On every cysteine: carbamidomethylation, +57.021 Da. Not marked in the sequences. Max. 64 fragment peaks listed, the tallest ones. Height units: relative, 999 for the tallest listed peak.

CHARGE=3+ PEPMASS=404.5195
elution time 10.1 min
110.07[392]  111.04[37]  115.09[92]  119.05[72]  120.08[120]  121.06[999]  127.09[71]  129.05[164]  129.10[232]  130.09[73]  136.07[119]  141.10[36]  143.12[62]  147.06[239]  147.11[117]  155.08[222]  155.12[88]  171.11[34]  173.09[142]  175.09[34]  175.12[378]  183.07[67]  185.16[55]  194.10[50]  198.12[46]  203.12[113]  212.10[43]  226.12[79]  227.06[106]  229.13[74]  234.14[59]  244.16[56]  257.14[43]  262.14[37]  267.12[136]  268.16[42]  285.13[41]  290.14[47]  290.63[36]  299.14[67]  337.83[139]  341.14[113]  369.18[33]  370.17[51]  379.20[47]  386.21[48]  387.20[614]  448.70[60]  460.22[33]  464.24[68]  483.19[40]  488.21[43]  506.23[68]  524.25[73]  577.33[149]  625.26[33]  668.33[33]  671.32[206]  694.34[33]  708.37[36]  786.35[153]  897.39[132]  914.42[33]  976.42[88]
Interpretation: EAPQDFHPDR (0.99)
Modified residues: none
Chemical formula: C52H74N16O18
Calculated mass: 1210.5367 Da
Precursor error: -0.0 ppm
Matched intensity: 40%
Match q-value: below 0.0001
Source protein: Filamin-A (Flna, Q8BTM8)
Species: Mus musculus
Observed mass: 1210.537 Da
Order not fixed by the main ion series: E1-A2
Fragment annotation: 175.12 is y1 +R | 290.14 is y2 +D | 387.20 is y3 +P | 194.10 is y3^2+ | 524.25 is y4 +H | 671.32 is y5 +F | 786.35 is y6 +D | 914.42 is y7 +Q | 506.23 is y8^2+ +P | 337.83 is y8^3+ | 370.17 is y3-NH3 | 897.39 is y7-NH3 | 448.70 is y7-H2O^2+ | 183.07 is b2-H2O | 173.09 is a2 | 341.14 is PQD internal | 488.21 is PQDF internal | 625.26 is PQDFH internal | 110.07 is immonium H | 120.08 is immonium F

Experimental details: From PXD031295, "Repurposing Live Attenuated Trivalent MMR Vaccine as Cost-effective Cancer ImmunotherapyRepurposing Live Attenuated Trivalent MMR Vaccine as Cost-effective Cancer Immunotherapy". Organism: Mus musculus. Conditions of this sample: strain: Hepa 1-6 syngeneic tumor; material: tumor tissue, formalin-fixed paraffin-embedded. Proteins were cut into peptides with trypsin. Mass spectrometer: Orbitrap Exploris 480.